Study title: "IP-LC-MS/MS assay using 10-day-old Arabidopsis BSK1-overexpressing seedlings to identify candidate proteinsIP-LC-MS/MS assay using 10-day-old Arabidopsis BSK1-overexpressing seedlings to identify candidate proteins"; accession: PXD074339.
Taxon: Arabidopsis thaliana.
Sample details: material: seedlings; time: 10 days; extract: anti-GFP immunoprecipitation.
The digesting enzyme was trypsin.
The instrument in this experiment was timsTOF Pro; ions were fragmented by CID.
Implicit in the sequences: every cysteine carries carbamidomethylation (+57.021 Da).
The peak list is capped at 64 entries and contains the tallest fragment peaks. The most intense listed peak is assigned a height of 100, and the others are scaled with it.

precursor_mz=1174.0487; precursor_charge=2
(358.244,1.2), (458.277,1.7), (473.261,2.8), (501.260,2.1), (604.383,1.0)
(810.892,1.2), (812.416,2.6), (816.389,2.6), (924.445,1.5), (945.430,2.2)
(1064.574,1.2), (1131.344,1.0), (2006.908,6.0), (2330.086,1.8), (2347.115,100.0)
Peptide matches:
* GLGLCPDVNFTEVEAGDDSVPR | low
Observed mass: 2346.083 Da
Peak labels:
(358.244,1.2) <?>, (458.277,1.7) <y4>, (473.261,2.8) <?>, (501.260,2.1) <?>, (604.383,1.0) <?>
(810.892,1.2) <?>, (812.416,2.6) <?>, (816.389,2.6) <y8>, (924.445,1.5) <?>, (945.430,2.2) <y9>
(1064.574,1.2) <?>, (1131.344,1.0) <?>, (2006.908,6.0) <y18>, (2330.086,1.8) <?>, (2347.115,100.0) <?>